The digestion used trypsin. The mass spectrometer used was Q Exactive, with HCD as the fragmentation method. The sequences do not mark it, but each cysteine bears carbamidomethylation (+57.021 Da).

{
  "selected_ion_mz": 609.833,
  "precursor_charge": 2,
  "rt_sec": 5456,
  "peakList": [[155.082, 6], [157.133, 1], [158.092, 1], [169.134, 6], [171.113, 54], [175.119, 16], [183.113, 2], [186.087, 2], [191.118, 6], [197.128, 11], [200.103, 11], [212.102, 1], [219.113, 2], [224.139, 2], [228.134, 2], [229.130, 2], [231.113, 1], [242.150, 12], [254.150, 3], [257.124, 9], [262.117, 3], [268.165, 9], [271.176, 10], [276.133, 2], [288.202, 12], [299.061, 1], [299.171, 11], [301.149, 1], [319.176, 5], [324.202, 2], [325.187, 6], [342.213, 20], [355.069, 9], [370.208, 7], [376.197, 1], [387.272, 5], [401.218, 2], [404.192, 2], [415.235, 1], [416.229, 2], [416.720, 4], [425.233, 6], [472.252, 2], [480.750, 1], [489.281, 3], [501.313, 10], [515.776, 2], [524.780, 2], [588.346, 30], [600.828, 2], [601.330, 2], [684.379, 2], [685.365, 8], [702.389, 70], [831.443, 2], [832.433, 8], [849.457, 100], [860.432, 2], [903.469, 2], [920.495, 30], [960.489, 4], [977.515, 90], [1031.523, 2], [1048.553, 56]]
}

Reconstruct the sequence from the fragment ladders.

The precursor at m/z 609.833, charge 2+, has a neutral mass of 1217.651 Da.

y ladder (C-terminus first), start = water + proton (19.018):
y1 175.119: +156.101 = R
y2 288.202: +113.083 = L/I
y3 387.272: +99.070 = V
y4 501.313: +114.041 = N
y5 588.346: +87.033 = S
y6 702.389: +114.043 = N
y7 849.457: +147.068 = F
y8 920.495: +71.038 = A
y9 977.515: +57.020 = G
y10 1048.553: +71.038 = A
From the last y ion up to MH+: 170.11 = a gap (could be A + V, or G + L/I, in either order)

For the b series, read from the N-terminus and start from a proton (1.007):
b2 171.113: +170.106 = a gap (could be A + V, or G + L/I, in either order)
b3 242.150: +71.037 = A
b4 299.171: +57.021 = G
b5 370.208: +71.037 = A

Together the steps give {170.106}AGAFNSNVLR, with each open stretch written as its mass. I and L are not distinguished.

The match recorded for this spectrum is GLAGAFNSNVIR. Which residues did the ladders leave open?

The gap of 170.106 is GL, calculated 170.106.
Whole peptide: calculated 1217.652 Da, measured 1217.651.

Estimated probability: 0.99
Interpreted peaks: 158.092 -> y1-NH3, 171.113 -> b2, 175.119 -> y1, 191.118 -> internal AF-CO, 200.103 -> internal AGA, 219.113 -> internal AF, 224.139 -> b3-H2O, 242.150 -> b3, 262.117 -> internal FN, 271.176 -> y2-NH3, 276.133 -> internal GAF, 288.202 -> y2, 299.171 -> b4, 301.149 -> internal SNV, 342.213 -> a5, 370.208 -> b5, 387.272 -> y3, 416.229 -> y7-H2O 2+, 416.720 -> y7-NH3 2+, 425.233 -> y7 2+, 480.750 -> y9-NH3 2+, 501.313 -> y4, 515.776 -> y10-H2O 2+, 524.780 -> y10 2+, 588.346 -> y5, 600.828 -> p-H2O 2+, 601.330 -> p-H2O 2+ M+1, 684.379 -> y6-H2O, 685.365 -> y6-NH3, 702.389 -> y6, 831.443 -> y7-H2O, 832.433 -> y7-NH3, 849.457 -> y7, 903.469 -> y8-NH3, 920.495 -> y8, 960.489 -> y9-NH3, 977.515 -> y9, 1031.523 -> y10-NH3, 1048.553 -> y10